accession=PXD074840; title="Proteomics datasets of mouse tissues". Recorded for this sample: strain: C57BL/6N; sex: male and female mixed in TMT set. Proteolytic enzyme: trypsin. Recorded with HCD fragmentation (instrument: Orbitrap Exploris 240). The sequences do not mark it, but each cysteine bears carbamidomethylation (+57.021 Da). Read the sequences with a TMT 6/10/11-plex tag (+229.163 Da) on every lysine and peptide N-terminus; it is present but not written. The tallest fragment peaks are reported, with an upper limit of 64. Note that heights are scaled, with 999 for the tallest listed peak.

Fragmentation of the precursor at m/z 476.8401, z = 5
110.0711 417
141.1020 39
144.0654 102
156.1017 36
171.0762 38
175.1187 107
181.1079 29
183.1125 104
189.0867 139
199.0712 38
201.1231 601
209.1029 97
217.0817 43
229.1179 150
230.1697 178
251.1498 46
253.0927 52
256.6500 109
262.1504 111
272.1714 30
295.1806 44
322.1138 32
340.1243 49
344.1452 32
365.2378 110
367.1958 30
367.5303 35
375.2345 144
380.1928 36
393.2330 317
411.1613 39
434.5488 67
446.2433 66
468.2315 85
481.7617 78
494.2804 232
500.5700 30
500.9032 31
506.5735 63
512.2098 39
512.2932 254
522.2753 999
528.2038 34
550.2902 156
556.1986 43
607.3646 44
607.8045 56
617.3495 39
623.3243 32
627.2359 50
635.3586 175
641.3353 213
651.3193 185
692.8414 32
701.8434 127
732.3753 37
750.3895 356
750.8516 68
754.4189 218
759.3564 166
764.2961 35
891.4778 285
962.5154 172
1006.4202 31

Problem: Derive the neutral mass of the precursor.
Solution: Neutral mass = 5 × (m/z − 1.00728) = 2379.164 Da.

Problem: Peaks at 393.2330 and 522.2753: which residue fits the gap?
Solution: The spacing comes out at 129.0423. That corresponds to glutamate (E), residue mass 129.0426.

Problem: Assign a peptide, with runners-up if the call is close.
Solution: YEIDLDTSDHAHLEHISR [confident, 99%]

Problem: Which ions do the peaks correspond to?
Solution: 175.1187 y1 | 262.1504 y2 | 375.2345 y3 | 512.2932 y4 | 256.6500 y4^2 | 641.3353 y5 | 754.4189 y6 | 891.4778 y7 | 446.2433 y7^2 | 962.5154 y8 | 481.7617 y8^2 | 550.2902 y9^2 | 367.1958 y9^3 | 607.8045 y10^2 | 651.3193 y11^2 | 434.5488 y11^3 | 701.8434 y12^2 | 468.2315 y12^3 | 759.3564 y13^2 | 506.5735 y13^3 | 393.2330 b1 | 522.2753 b2 | 635.3586 b3 | 750.3895 b4 | 623.3243 y5-H2O | 692.8414 y12-H2O^2 | 617.3495 b3-H2O | 732.3753 b4-H2O | 365.2378 a1 | 494.2804 a2 | 607.3646 a3 | 171.0762 int. TS-H2O | 181.1079 int. HA-CO | 183.1125 int. IS-H2O | 189.0867 int. TS | 199.0712 int. DT-H2O | 201.1231 int. IS | 209.1029 int. HA | 217.0817 int. DT | 229.1179 int. ID | 251.1498 int. HL | 253.0927 int. DH | 322.1138 int. SDH-H2O | 340.1243 int. SDH | 344.1452 int. DLD | 380.1928 int. HLE | 411.1613 int. SDHA | 110.0711 imm. H | 230.1697 whole tag | 367.5303 y9^3 iso1

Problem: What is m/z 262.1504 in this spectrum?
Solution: m/z 262.1504 represents y2, namely the last 2 residues (SR), charge 1+.

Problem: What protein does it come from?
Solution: ATP-dependent 6-phosphofructokinase, muscle type (Pfkm, P47857), residues 755 to 772.